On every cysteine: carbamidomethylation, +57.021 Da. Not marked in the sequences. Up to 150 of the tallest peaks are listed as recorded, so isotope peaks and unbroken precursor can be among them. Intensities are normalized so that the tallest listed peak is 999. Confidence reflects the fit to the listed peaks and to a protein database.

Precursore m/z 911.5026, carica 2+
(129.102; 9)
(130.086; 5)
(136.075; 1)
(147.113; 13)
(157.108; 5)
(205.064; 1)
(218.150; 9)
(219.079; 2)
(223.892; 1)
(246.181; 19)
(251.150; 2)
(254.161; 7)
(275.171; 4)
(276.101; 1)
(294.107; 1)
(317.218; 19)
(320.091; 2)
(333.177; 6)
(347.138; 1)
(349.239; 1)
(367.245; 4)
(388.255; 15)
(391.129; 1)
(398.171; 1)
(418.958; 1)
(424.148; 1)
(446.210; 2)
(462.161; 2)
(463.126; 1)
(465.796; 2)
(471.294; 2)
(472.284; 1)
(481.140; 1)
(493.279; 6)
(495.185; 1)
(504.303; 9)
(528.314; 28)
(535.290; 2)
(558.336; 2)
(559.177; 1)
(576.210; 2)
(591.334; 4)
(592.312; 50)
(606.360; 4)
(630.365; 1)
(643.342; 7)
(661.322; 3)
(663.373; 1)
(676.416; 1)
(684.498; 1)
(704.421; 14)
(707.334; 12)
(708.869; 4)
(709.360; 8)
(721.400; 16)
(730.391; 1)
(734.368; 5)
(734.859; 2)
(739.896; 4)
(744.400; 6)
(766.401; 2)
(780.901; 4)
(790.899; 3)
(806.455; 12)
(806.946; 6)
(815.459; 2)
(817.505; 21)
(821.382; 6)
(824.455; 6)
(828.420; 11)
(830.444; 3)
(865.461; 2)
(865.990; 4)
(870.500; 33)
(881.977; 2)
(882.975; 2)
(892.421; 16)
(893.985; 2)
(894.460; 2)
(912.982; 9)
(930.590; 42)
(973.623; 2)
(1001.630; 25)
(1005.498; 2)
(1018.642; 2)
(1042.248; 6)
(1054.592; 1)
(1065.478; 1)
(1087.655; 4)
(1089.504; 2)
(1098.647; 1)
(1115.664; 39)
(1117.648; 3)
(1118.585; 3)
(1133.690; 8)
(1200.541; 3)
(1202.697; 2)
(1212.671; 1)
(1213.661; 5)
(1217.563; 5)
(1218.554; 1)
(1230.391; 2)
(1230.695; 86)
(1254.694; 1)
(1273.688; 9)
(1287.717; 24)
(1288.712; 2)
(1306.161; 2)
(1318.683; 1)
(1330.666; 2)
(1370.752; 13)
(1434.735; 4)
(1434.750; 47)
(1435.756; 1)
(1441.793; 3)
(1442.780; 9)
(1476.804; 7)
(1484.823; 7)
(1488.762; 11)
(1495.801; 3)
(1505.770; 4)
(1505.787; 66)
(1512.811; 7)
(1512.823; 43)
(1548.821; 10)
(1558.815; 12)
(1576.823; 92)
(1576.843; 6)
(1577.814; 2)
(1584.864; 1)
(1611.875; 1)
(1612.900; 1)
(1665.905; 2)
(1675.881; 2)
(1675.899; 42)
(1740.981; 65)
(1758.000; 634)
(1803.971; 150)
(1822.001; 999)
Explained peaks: 147.113 y1 +K; 246.181 y2 +V; 317.218 y3 +A; 388.255 y4 +A; 535.290 y5 +M(ox); 592.312 y6 +G; 707.334 y7 +N(deam); 821.382 y8 +N; 892.421 y9 +A; 1005.498 y10 +I; 1118.585 y11 +L; 1665.905 y16; 254.161 b2 +RP; 367.245 b3 +I; 504.303 b4 +H; 591.334 b5 +S; 704.421 b6 +I; 817.505 b7 +L; 930.590 b8 +I; 465.796 b8++; 1001.630 b9 +A; 1115.664 b10 +N; 558.336 b10++; 1230.695 b11 +N(deam); 1287.717 b12 +G; 1434.750 b13 +M(ox); 1505.787 b14 +A; 1576.823 b15 +A; 1675.899 b16 +V; 129.102 y1-H2O; 130.086 y1-NH3; 471.294 y5-CH4SO; 528.314 y6-CH4SO; 643.342 y7-CH4SO; 828.420 y9-CH4SO; 1054.592 y11-CH4SO; 824.455 y16-H2O++; 349.239 b3-H2O; 1098.647 b10-NH3; 1213.661 b11-NH3; 1370.752 b13-CH4SO; 708.869 b13-H2O++; 709.360 b13-NH3++; 1441.793 b14-CH4SO; 1488.762 b14-NH3; 744.400 b14-H2O++; 1512.823 b15-CH4SO; 1558.815 b15-H2O; 1202.697 a11; 1548.821 a15; 1822.001 p; 276.101 internal GM(ox)A; 320.091 internal N(deam)GM(ox); 347.138 internal GM(ox)AA; 391.129 internal N(deam)GM(ox)A; 1288.712 b12 M+1; 1435.756 b13 M+1; 1577.814 b15 M+1
Best candidate: RPIHSILIANN(deam)GM(ox)AAVK - 99%
Matched intensity: 62%; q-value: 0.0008; Precursor neutral mass: 1820.991 Da; Residues whose order the peaks leave open: none

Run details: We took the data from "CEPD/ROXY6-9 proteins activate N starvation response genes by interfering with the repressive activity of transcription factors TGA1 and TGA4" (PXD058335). Organism(s): Arabidopsis thaliana. The protease used was trypsin. The measurements were made on Q Exactive HF. Where isotope peaks gave a fragment's charge, it was converted to its singly charged m/z.